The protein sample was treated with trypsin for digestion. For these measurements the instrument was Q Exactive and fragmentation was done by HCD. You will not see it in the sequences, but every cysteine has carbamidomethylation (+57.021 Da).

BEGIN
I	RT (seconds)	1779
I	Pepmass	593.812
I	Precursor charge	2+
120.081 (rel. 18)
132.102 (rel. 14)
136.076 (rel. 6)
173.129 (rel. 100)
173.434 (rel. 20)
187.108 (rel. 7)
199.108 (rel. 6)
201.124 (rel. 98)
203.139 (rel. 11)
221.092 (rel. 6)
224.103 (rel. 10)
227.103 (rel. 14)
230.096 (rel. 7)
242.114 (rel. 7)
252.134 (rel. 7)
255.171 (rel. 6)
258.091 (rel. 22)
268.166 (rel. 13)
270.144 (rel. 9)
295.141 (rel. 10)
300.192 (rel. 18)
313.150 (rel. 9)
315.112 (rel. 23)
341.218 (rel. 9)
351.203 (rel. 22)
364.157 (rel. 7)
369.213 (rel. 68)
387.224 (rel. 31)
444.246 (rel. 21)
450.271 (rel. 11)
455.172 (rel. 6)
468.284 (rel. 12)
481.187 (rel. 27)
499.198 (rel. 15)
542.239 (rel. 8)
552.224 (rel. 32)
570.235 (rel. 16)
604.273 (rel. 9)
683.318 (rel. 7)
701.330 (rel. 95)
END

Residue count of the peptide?
12 residues in total.

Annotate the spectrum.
{"132.102": "y1", "173.129": "a2", "187.108": "VS internal", "201.124": "b2", "203.139": "y2", "224.103": "GPS-H2O internal", "230.096": "PC-CO internal", "242.114": "GPS internal", "258.091": "PC internal", "300.192": "b3", "313.150": "GPSA internal", "315.112": "PCG internal", "369.213": "b4-H2O", "387.224": "b4", "444.246": "y5", "468.284": "b5-H2O", "499.198": "PCGPS internal", "570.235": "PCGPSA internal", "604.273": "y6", "683.318": "y7-H2O", "701.330": "y7"}

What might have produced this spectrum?
TVVSVPCGPSAL
Assignment confidence: 0.98

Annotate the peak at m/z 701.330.
m/z 701.330 is labelled y7, which refers to the last 7 residues (PCGPSAL), charge 1+.

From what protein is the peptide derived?
Fructose-bisphosphate aldolase 3, chloroplastic (FBA3, Q9ZU52), residues 181 to 192 (other genes whose proteins hold it: 1).

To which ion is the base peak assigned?
m/z 173.129 is assigned as a2, that is, the first 2 residues (TV), charge 1+, minus CO.

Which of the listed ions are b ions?
b2, b3 and b4.